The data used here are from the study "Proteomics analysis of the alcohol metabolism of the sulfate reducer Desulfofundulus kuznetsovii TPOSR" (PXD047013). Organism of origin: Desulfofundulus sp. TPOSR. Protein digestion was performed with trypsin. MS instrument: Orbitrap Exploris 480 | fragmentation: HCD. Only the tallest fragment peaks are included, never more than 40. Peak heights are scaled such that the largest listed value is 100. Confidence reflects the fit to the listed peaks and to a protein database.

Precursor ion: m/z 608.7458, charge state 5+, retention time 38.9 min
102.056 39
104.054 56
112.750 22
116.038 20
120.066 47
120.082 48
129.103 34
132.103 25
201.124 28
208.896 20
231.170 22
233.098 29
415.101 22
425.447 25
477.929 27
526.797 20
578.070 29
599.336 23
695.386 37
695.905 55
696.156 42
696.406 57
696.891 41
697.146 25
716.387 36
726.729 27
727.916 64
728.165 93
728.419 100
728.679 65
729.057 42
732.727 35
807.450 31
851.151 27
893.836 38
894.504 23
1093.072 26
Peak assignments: none
Proposed peptide: no peptide assigned
Neutral mass: 3038.693 Da